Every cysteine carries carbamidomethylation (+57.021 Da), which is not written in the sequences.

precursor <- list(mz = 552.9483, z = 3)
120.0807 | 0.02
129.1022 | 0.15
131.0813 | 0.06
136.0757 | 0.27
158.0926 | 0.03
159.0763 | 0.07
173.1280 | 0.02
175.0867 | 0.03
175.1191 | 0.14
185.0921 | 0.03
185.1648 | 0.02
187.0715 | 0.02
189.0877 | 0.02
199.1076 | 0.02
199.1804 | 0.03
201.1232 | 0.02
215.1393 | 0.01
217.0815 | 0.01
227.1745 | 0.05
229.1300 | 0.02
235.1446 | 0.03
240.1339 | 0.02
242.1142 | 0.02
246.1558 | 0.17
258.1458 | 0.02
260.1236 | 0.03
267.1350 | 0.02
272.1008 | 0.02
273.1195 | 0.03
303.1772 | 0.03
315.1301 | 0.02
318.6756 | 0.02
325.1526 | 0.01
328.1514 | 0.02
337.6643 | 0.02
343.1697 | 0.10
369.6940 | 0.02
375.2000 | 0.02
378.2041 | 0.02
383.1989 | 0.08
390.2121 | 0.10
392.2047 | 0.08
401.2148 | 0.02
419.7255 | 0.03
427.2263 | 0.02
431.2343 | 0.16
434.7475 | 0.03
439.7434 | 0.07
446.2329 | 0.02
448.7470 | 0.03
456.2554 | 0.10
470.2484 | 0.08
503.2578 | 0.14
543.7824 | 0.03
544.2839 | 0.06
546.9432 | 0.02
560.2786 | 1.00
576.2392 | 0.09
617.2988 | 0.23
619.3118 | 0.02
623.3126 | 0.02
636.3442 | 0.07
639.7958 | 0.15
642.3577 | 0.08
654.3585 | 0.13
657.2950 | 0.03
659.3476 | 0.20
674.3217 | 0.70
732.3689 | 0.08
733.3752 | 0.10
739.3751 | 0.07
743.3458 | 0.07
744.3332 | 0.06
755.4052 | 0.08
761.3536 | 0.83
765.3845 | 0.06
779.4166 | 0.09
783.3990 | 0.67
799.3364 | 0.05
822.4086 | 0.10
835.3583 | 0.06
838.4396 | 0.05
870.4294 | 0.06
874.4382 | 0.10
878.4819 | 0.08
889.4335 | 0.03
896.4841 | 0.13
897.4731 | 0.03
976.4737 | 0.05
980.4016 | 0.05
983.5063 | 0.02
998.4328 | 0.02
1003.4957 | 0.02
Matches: {"ADRLPTELSGGEQQR": 0.99}
Modified residues: none; Molecular formula: C67H113N23O26; Mass error: +0.2 ppm; Matched intensity: 63%; Cleavages seen: 12 of 14; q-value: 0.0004; Order not fixed by the main ion series: A1-D2, P5-T6
Annotated peaks: 158.0926 y1-NH3, 159.0763 a2, 173.1280 int. LS-CO, 175.1191 y1, 187.0715 b2, 199.1076 int. PT, 201.1232 int. LS, 240.1339 int. LSG-H2O, 258.1458 int. LSG, 303.1772 y2, 315.1301 int. GEQ, 318.6756 b6-H2O++, 328.1514 int. PTE, 337.6643 y6++, 343.1697 b3, 383.1989 b7-H2O++, 392.2047 b7++, 431.2343 y3, 439.7434 b8-H2O++, 448.7470 b8++, 456.2554 b4, 546.9432 precursor-H2O+++, 560.2786 y4, 617.2988 y5, 636.3442 b6-H2O, 654.3585 b6, 657.2950 y6-NH3, 674.3217 y6, 743.3458 y7-H2O, 744.3332 y7-NH3, 755.4052 a7, 761.3536 y7, 765.3845 b7-H2O, 783.3990 b7, 874.4382 y8, 896.4841 b8, 983.5063 b9

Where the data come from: Protease used: trypsin. Data were collected with HCD fragmentation on Q Exactive.